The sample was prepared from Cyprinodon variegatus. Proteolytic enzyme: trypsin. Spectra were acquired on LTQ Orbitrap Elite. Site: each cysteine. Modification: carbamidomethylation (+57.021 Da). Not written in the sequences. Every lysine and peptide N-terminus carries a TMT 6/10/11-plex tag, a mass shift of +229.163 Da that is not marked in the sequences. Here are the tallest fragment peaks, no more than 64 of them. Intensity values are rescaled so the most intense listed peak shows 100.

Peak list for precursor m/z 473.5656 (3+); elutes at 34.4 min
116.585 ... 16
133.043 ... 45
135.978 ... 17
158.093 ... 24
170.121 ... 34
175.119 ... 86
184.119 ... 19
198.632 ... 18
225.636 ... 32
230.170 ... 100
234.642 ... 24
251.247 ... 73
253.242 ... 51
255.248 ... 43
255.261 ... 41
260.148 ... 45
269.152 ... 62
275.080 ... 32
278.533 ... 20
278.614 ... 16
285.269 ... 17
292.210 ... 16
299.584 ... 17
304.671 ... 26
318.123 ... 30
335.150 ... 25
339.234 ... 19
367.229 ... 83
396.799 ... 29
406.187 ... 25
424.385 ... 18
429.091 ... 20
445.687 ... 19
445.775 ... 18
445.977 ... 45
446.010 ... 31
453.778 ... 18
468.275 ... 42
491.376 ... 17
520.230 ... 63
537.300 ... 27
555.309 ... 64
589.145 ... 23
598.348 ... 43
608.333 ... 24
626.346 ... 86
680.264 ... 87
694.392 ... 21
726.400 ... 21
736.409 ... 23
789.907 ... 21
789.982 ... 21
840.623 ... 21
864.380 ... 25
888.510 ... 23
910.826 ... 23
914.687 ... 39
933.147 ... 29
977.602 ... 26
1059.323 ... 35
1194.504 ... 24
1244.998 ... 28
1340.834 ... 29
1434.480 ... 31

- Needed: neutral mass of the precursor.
  1417.675 Da [(m/z − 1.00728) × 3].

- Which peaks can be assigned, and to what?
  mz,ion
175.119,y1
335.150,y2
406.187,y3
520.230,y4
680.264,y5
864.380,y7
367.229,b1
184.119,b1(2+)
468.275,b2
234.642,b2(2+)
555.309,b3
626.346,b4
158.093,y1-NH3
318.123,y2-NH3
225.636,b2-H2O(2+)
537.300,b3-H2O
269.152,b3-H2O(2+)
608.333,b4-H2O
304.671,b4-H2O(2+)
339.234,a1
598.348,a4
275.080,int CN
133.043,C(cam) immonium
230.170,tag ion

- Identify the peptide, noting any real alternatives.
  HTSALCNACR (0.99)

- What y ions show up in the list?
  y1, y2, y3, y4, y5 and y7.